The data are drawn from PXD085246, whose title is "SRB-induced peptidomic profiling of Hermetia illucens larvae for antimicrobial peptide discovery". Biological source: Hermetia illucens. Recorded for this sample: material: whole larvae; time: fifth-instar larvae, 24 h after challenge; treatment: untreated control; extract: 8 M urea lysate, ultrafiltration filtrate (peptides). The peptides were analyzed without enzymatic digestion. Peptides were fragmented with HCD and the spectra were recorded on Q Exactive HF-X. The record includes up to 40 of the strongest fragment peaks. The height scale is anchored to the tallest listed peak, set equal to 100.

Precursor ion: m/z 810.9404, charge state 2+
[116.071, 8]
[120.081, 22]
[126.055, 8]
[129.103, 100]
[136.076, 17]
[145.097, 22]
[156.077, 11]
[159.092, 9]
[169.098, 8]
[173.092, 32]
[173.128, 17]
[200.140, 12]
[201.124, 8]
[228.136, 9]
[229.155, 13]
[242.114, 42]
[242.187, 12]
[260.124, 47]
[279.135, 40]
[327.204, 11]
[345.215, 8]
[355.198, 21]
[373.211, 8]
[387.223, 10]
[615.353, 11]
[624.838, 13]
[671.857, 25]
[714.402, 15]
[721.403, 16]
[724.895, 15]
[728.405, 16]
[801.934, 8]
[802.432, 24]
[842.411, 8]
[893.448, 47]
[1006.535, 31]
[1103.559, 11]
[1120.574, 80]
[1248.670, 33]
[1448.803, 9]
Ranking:
1. TASLKNLGDRTANLF (confidence 99%)
Modified residues: none | Precursor error: +1.9 ppm | Bonds covered: 9 of 14 | From protein: Uncharacterized protein (HERILL_LOCUS11531, A0A7R8UXI7) | Stretches of unproven order: T1-A2, G8-D9, R10-N13
Assigned peaks: 120.08 immonium F, 145.10 a2, 173.09 b2, 173.13 int(SL-CO), 200.14 int(NL-CO), 201.12 int(SL), 228.14 int(NL), 242.11 b3-H2O, 242.19 int(LK), 260.12 b3, 345.22 a4, 355.20 b4-H2O, 373.21 b4, 615.35 b6, 624.84 y11++, 671.86 b13++, 721.40 y6, 724.90 y13++, 728.41 b14++, 801.93 p-H2O++, 802.43 p-NH3++, 893.45 y8, 1006.54 y9, 1103.56 y10-NH3, 1120.57 y10, 1248.67 y11, 1448.80 y13